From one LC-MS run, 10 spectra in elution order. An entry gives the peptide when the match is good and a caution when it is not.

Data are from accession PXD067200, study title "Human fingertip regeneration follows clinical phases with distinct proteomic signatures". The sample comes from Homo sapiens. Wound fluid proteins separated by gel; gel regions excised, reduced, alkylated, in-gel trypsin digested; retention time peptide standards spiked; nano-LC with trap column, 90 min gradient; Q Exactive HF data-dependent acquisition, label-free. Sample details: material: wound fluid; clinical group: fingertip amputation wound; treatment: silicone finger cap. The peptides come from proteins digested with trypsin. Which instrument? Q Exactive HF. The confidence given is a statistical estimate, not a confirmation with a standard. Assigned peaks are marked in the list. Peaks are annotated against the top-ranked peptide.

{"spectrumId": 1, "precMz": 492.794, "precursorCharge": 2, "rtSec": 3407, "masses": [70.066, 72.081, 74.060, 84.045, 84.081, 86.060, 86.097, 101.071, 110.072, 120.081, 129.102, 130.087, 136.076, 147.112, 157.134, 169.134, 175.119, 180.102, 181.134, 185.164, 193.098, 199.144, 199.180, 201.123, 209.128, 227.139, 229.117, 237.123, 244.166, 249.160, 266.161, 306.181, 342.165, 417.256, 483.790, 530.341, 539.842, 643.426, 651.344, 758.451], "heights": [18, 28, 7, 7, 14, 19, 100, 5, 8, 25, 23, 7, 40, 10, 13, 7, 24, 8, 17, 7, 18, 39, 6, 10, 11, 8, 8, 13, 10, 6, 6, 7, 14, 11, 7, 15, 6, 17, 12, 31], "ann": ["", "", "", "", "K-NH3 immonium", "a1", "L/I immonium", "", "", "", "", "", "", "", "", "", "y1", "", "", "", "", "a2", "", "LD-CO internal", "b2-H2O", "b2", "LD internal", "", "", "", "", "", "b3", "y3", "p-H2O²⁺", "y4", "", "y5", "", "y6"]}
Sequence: [+42.0106]-ALDLINKR
Confidence in the match: highly likely
Modified residues: acetylation on the N-terminus
Elemental formula: C43H77N13O13
Species: Homo sapiens
Neutral mass: 983.573 Da

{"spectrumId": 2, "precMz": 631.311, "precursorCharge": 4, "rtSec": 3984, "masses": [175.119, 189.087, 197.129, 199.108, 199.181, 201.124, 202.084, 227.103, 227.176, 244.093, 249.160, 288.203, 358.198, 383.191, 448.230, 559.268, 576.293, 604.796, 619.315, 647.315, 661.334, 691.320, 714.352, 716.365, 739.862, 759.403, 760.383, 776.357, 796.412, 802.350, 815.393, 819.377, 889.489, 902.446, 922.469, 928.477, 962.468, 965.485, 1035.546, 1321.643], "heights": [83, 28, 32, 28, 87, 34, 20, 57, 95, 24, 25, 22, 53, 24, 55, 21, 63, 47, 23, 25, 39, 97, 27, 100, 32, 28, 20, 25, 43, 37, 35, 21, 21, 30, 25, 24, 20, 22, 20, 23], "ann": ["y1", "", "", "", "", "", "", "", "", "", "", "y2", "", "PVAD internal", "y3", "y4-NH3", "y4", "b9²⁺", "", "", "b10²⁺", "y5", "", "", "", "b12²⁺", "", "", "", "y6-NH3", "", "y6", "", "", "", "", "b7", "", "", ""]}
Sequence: FTDHLK[+57.0215]YVM[+15.9949]LPVADQDQC[+57.0215]IR
Confidence in the match: less likely
Other candidates: FTDH[+57.0215]LKYVM[+15.9949]LPVADQDQC[+57.0215]IR [less likely]; [+57.0215]-FTDHLKYVM[+15.9949]LPVADQDQC[+57.0215]IR [less likely]
Neutral mass: 2521.215 Da

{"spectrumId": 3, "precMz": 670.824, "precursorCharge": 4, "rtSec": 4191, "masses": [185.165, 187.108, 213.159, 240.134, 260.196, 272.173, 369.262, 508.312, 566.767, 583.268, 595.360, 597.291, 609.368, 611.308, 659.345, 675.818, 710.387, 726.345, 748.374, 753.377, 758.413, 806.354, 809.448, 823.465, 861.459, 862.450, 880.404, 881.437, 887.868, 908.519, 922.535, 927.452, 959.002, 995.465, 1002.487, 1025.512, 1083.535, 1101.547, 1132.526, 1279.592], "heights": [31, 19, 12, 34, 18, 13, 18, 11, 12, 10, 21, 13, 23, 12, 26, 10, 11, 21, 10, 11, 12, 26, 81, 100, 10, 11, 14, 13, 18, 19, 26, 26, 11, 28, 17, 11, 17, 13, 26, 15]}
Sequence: no peptide assigned
Neutral mass: 2679.267 Da

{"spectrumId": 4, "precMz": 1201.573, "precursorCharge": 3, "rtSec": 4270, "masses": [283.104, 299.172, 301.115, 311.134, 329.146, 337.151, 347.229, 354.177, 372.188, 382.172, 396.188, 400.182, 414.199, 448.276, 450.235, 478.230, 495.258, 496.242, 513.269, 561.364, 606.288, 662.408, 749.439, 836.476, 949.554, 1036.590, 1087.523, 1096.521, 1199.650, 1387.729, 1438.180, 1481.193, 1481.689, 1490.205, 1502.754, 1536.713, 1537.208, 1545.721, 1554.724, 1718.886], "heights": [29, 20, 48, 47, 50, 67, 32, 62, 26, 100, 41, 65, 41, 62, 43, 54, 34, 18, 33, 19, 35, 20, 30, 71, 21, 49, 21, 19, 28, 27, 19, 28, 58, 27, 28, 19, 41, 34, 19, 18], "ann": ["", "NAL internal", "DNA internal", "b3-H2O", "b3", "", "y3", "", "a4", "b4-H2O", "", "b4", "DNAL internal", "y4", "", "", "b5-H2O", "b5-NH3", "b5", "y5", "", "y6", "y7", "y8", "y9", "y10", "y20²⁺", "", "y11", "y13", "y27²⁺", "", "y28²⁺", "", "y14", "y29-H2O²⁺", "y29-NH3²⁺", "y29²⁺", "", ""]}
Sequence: VDNALQSGNSQESVTEQ[-17.0265]DSKDSTYSLSSTLTLSK
Confidence in the match: less likely
Other candidates: VDNALQSGN[-17.0265]SQESVTEQDSKDSTYSLSSTLTLSK [less likely]
Neutral mass: 3601.697 Da

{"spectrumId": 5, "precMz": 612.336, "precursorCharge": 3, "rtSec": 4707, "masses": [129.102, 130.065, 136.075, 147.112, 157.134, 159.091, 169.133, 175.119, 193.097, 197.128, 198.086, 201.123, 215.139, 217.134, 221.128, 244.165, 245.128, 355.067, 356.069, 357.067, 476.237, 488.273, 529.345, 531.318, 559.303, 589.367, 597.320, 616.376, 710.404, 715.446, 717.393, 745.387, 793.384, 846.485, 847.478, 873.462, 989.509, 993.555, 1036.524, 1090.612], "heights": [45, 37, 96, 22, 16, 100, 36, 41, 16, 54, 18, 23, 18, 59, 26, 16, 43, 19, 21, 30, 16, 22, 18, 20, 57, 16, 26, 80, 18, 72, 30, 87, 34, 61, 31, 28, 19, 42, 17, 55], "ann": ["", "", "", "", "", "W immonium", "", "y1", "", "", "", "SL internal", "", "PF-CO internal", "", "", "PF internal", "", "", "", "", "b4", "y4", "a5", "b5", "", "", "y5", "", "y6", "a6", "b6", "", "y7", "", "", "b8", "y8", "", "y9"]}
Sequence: [+26.0157]-ARPHAWPFMVSLQLR
Confidence in the match: more likely than not
Neutral mass: 1833.986 Da

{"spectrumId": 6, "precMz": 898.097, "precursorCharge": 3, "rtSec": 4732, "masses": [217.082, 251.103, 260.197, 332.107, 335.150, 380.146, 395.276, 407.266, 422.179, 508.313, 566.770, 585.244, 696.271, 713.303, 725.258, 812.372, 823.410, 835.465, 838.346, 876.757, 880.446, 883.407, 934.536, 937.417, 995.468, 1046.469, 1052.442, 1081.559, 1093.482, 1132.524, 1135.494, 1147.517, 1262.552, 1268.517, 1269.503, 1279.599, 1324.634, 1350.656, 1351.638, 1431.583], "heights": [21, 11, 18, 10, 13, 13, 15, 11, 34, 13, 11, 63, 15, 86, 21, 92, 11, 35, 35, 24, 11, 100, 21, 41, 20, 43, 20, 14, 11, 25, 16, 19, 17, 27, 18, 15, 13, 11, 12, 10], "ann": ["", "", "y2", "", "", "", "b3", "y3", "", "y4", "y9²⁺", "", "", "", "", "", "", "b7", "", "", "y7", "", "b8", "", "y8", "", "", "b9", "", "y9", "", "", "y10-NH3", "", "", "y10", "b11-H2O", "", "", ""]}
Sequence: [+26.0157]-LVRPEVDVM[+15.9949]C[+57.0215]TAFHDNEETFLK
Confidence in the match: more likely than not
Neutral mass: 2691.269 Da

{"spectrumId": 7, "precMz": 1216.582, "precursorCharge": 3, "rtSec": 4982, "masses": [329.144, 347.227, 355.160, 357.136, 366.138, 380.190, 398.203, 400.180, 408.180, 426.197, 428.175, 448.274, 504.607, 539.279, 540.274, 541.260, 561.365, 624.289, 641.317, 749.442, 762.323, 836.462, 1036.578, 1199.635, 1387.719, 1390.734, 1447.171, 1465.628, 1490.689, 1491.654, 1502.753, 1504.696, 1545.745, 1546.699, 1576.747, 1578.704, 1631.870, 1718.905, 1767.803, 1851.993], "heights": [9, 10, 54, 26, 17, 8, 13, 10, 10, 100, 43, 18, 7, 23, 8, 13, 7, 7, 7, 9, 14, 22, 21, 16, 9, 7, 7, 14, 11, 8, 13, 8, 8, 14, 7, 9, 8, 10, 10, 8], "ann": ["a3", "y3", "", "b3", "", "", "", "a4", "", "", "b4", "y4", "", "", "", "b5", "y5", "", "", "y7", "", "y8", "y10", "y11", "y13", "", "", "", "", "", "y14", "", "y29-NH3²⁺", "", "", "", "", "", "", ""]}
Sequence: [+27.9949]-VDNALQSGNSQESVTEQDSKDSTYSLSSTLTLSK
Confidence in the match: less likely
Neutral mass: 3646.724 Da

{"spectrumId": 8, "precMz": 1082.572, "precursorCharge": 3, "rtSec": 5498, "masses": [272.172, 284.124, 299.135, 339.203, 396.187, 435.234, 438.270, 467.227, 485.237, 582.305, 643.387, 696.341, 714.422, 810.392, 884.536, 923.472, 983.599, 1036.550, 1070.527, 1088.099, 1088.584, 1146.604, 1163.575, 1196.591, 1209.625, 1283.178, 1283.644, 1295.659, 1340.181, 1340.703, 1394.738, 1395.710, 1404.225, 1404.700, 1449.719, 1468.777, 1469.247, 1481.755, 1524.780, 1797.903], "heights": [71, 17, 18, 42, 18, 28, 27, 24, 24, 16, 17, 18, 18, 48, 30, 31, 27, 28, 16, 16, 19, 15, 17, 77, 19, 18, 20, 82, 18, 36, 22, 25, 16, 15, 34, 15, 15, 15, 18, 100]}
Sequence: no peptide assigned
Neutral mass: 3244.694 Da

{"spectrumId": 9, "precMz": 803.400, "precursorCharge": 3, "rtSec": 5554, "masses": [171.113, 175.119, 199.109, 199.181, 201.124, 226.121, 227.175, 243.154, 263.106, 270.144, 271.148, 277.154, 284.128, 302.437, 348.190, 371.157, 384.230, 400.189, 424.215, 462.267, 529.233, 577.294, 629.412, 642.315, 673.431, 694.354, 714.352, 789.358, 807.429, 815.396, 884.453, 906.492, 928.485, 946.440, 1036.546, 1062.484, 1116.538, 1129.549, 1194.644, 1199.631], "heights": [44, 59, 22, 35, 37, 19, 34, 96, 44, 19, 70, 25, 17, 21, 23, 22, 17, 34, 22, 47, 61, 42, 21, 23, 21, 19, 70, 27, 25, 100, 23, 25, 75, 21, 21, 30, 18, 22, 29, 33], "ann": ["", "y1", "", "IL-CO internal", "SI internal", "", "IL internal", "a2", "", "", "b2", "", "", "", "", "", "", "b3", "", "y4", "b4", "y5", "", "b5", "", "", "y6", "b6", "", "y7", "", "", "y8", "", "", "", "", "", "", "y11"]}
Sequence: [+26.0157]-MLEEIM[+15.9949]KYEASILTHDSSIR
Confidence in the match: highly likely
Modified residues: an acetaldehyde adduct on the N-terminus and oxidation on M6
Species: Homo sapiens
Neutral mass: 2407.178 Da

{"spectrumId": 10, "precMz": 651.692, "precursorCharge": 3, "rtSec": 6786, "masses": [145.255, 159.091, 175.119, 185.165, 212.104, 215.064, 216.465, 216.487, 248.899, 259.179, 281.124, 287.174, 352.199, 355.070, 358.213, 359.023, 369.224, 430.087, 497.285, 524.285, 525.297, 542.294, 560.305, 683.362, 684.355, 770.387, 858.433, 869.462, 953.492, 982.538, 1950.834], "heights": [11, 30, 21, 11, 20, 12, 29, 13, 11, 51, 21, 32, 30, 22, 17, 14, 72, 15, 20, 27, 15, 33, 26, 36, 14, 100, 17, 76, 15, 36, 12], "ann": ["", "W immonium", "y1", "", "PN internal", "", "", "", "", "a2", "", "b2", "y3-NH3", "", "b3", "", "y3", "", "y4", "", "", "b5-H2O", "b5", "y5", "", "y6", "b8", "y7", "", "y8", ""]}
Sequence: [+26.0157]-FLATTPNSLLVSWQPPR
Confidence in the match: highly likely
Modified residues: an acetaldehyde adduct on the N-terminus
Species: Homo sapiens
Neutral mass: 1952.054 Da